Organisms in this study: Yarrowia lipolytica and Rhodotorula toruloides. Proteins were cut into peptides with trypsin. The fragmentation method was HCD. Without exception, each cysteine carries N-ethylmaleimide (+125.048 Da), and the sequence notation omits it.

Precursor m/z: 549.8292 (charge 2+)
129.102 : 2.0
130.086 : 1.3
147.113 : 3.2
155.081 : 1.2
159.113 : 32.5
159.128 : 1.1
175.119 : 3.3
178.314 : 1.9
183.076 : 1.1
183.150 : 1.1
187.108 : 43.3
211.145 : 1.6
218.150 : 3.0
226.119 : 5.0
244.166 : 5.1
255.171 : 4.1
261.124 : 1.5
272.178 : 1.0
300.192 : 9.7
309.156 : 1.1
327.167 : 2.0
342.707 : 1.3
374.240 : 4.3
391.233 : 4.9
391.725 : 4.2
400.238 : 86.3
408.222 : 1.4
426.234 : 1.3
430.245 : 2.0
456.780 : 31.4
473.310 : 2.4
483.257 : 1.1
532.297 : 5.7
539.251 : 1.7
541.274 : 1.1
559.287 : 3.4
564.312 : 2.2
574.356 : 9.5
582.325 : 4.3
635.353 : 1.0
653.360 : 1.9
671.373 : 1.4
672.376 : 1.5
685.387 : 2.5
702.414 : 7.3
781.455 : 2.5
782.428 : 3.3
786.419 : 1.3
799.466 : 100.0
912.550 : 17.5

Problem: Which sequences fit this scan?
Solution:
#1 SVLPQTVGVAK 99%

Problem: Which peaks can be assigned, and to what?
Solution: 147.113 is y1 +K, 218.150 is y2 +A, 374.240 is y4 +GV, 473.310 is y5 +V, 574.356 is y6 +T, 702.414 is y7 +Q, 799.466 is y8 +P, 400.238 is y8++, 912.550 is y9 +L, 456.780 is y9++, 187.108 is b2 +SV, 300.192 is b3 +L, 129.102 is y1-H2O, 130.086 is y1-NH3, 685.387 is y7-NH3, 342.707 is y7-H2O++, 781.455 is y8-H2O, 391.233 is y8-H2O++, 391.725 is y8-NH3++, 159.113 is a2, 183.150 is internal-LP-CO, 211.145 is internal-LP, 226.119 is internal-PQ, 309.156 is internal-PQT-H2O, 327.167 is internal-PQT, 426.234 is internal-PQTV, 483.257 is internal-PQTVG, 582.325 is internal-PQTVGV

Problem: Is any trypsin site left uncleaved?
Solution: No missed cleavages.

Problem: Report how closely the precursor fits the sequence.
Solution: -0.6 ppm, based on a calculated m/z of 549.8295.

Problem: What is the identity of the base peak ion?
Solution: mz=799.466; ion=y8; description=the last 8 residues (PQTVGVAK), charge 1+

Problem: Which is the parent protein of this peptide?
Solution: glycine dehydrogenase (aminomethyl-transferring) (AAT19DRAFT_10205, A0A2T0A010, Rhodotorula toruloides), residues 233 to 243; the same sequence is also encoded elsewhere (other genes: 1).